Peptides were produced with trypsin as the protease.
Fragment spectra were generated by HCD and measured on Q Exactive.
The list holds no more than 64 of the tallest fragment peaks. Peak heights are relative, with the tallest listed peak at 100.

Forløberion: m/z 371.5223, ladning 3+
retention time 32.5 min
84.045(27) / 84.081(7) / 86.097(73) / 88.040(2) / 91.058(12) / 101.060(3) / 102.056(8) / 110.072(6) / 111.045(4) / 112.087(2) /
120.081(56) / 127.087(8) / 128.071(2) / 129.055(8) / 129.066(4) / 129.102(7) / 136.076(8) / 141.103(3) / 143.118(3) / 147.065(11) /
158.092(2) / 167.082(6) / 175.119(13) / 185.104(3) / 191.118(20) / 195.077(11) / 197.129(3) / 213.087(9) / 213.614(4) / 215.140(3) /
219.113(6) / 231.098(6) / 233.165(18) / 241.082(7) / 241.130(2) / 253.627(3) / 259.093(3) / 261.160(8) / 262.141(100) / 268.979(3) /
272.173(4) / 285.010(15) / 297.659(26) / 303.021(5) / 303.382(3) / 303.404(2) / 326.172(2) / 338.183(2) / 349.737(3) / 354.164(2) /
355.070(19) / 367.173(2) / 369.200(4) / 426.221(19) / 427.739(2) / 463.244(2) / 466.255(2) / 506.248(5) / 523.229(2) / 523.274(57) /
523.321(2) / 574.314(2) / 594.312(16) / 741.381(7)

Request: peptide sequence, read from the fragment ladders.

The neutral mass of the precursor (m/z 371.5223, 3+) is 1111.545 Da.

y ladder from the C-terminus, baseline water + proton = 19.018:
y1 175.119: +156.101 = R
y2 369.200: +194.081 = H(+57.02)
y3 426.221: +57.021 = G
y4 523.274: +97.053 = P
y5 594.312: +71.038 = A
y6 741.381: +147.069 = F
Step from the last y ion to MH+: 371.17 = an unresolved gap

Putting the steps together: (371.17 Da)FAPGH[+57.0215]R. This is not a full sequence.

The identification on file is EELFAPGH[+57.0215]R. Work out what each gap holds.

EEL weighs 371.169, for the gap of 371.17.
The whole peptide comes to 1111.541 Da, against 1111.545 measured.

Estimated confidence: 0.90
Annotated peaks: 262.141 y4++, 86.097 L/I immonium, 523.274 y4+, 120.081 F immonium, 84.045 E-H2O immonium, 297.659 y5++, 191.118 internal FA-CO, 426.221 y3+, 233.165 internal LF-CO, 594.312 y5+, 175.119 y1+, 102.056 a1+, 261.160 internal LF, 741.381 y6+, 241.082 b2-H2O+, 110.072 H immonium, 231.098 a2+, 219.113 internal FA, 506.248 y4-NH3+, 213.614 y3++, 369.200 y2+, 253.627 y4-NH3++, 259.093 b2+, 185.104 y2++, 354.164 b3-H2O+, 112.087 R-NH3 immonium, 427.739 y7++, 158.092 y1-NH3+